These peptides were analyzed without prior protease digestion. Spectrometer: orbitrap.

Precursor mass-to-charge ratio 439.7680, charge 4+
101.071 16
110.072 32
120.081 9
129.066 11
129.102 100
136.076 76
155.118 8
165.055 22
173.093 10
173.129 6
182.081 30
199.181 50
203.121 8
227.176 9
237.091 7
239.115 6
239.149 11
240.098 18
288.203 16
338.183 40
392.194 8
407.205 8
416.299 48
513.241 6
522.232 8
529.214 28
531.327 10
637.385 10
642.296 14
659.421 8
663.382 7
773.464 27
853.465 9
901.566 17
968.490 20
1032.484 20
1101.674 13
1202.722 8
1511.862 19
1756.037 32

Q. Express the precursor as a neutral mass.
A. The calculation (m/z − 1.00728) × 4 returns 1755.043 Da.

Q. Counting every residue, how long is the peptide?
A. 15 residues in total.

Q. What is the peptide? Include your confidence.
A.
- LIQQATTVKNKDIRK (99%)

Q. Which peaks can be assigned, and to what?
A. [(101.071, "imm Q"), (129.102, "y1-H2O"), (199.181, "a2"), (227.176, "b2"), (416.299, "y3"), (531.327, "y4"), (637.385, "y11^2+"), (659.421, "y5"), (773.464, "y6"), (901.566, "y7"), (1101.674, "y9"), (1202.722, "y10"), (1511.862, "y13-H2O"), (1756.037, "p")]

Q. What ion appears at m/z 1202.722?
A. The peak at m/z 1202.722 is the ion y10, which here means the last 10 residues (TTVKNKDIRK), charge 1+.